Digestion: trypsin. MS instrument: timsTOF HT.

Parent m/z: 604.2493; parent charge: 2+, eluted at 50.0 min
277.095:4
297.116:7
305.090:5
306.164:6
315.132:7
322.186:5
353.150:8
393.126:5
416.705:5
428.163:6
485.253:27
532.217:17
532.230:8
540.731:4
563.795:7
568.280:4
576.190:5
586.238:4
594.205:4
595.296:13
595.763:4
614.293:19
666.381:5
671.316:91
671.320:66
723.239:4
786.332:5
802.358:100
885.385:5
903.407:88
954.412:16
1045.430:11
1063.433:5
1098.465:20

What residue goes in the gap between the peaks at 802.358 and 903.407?
The gap is 101.049, which matches threonine (T), residue mass 101.048.

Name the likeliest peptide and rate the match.
1. SGC(cam)TMGEYFR, probability 99%

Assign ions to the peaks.
* 277.095 = a3
* 305.090 = b3
* 322.186 = y2
* 393.126 = int C(cam)TM
* 485.253 = y3
* 532.217 = y8 2+
* 576.190 = b6-H2O
* 594.205 = b6
* 614.293 = y4
* 671.316 = y5
* 723.239 = b7
* 802.358 = y6
* 885.385 = y7-H2O
* 903.407 = y7
* 1045.430 = y8-H2O
* 1063.433 = y8